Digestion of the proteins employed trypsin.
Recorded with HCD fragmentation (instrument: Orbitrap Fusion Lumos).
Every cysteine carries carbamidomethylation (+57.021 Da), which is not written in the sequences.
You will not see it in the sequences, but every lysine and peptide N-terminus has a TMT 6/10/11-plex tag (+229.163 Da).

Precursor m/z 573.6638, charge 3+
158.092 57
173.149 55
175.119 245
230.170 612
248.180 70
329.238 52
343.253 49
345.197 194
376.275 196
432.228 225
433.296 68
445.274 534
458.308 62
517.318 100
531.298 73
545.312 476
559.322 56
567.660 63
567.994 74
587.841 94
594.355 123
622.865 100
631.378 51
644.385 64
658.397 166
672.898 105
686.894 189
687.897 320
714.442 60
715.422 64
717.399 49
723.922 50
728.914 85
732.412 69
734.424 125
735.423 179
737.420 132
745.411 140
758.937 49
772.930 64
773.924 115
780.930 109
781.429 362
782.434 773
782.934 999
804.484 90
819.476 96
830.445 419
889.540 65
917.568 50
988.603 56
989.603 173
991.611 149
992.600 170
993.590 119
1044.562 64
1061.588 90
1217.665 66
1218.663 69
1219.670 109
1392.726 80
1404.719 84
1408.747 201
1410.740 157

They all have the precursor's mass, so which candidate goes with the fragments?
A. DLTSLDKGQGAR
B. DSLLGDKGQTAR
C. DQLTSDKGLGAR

B - DSLLGDKGQTAR. Compare the matched b and y ions: 7 for A, 19 for B and 5 for C.

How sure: 99%
Interpreted peaks:
mz,ion
175.119,y1
889.540,y6
445.274,y6++
1061.588,y8
531.298,y8++
587.841,y9++
644.385,y10++
687.897,y11++
345.197,b1
432.228,b2
545.312,b3
658.397,b4
715.422,b5
830.445,b6
594.355,b7++
622.865,b8++
686.894,b9++
737.420,b10++
772.930,b11++
158.092,y1-NH3
1044.562,y8-NH3
517.318,a3
567.660,p-H2O+++
567.994,p-NH3+++
230.170,tag ion